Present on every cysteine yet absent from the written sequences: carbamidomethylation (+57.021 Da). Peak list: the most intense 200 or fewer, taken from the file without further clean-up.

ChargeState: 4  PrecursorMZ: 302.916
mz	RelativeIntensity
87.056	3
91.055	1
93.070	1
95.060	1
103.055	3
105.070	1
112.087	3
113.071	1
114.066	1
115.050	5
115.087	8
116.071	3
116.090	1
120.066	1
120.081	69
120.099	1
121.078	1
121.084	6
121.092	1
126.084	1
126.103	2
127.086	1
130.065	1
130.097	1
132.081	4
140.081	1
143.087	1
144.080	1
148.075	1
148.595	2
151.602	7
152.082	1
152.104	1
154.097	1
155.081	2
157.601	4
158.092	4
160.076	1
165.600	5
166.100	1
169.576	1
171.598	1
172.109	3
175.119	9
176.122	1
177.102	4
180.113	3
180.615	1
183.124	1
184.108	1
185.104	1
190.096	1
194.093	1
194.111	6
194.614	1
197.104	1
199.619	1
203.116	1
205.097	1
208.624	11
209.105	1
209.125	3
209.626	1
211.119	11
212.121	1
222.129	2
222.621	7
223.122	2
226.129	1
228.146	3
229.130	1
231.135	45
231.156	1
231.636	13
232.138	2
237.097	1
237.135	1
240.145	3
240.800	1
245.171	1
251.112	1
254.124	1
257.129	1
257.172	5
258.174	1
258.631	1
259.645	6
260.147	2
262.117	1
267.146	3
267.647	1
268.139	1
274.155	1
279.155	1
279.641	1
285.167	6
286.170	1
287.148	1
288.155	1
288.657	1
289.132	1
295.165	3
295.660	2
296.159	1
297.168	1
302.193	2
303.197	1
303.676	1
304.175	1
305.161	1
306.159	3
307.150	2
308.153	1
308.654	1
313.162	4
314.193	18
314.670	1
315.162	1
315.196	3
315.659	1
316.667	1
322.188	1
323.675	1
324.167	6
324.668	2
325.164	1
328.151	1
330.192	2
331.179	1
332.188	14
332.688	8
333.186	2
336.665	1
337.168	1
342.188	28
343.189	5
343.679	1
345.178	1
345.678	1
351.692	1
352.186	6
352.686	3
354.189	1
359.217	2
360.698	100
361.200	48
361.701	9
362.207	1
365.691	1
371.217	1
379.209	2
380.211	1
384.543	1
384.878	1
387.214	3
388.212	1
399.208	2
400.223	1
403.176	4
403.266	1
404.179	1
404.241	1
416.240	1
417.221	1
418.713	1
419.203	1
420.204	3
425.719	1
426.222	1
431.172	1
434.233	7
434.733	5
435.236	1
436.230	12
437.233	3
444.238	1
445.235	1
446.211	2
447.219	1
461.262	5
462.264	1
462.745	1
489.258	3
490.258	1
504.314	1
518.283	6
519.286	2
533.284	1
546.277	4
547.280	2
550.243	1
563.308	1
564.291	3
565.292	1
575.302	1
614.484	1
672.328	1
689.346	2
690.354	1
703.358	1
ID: GR(+14.02)GGFGGR(+14.02)GGFR 0.90
Molecular formula: C52H81N21O13 | Calculated monoisotopic mass: 1207.6323 Da | Share of listed intensity explained: 63% | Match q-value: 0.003 | From protein: Nucleolin (NCL, P19338) | Position in protein: 680-691 | Residues the ladder does not order: G7-R8
Fragment annotation: y7(2+) (360.70) | imm. F (120.08) | y3-H2O (361.20) | b4 (342.19) | a4 (314.19) | y6(2+) (332.19) | y4 (436.23) | b2-NH3 (211.12) | y1 (175.12) | y6(2+) M+1 (332.69) | y8(2+) (434.23) | imm. F M+1 (121.08) | a6 (518.28) | y7-NH3(2+) (352.19) | b3 (285.17) | a3 (257.17) | y8(2+) M+1 (434.73) | int GG (115.05) | b4 M+1 (343.19) | a5 (461.26) | y1-NH3 (158.09) | b6 (546.28) | int GF-CO (177.10) | imm. R-NH3 (112.09) | int GG-CO (87.06) | y5-NH3(2+) (295.17) | y7-NH3(2+) M+1 (352.69) | b2 (228.15) | y4 M+1 (437.23) | a4 M+1 (315.20) | b5 (489.26) | b8(2+) (387.21) | y3 (379.21) | a6 M+1 (519.29) | y6(2+) M+2 (333.19) | b6 M+1 (547.28) | a5 M+1 (462.26) | y8-NH3(2+) (425.72) | b3-NH3 (268.14) | y2 (322.19) | b4(2+) (171.60) | y6-NH3(2+) (323.68) | y8(2+) M+2 (435.24) | b2-NH3 M+1 (212.12) | y3-H2O M+1 (362.21) | b4-NH3 (325.16) | b10(2+) (444.24) | y8-NH3(2+) M+1 (426.22) | y4-NH3 (419.20) | b3(2+) (143.09) | y2-H2O (304.18) | int GF (205.10) | b5 M+1 (490.26) | y11(3+) M+1 (384.88) | b3 M+1 (286.17) | a3 M+1 (258.17) | y2-NH3 (305.16) | y11(3+) (384.54) | y7-NH3 (703.36) | y1 M+1 (176.12) | int GGF (262.12) | y3 M+1 (380.21) | y7(3+) (240.80) | y9(2+) (462.75)

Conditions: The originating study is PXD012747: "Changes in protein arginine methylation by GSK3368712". Organism of origin: Homo sapiens. For digestion, trypsin was used. Ions fragmented via HCD.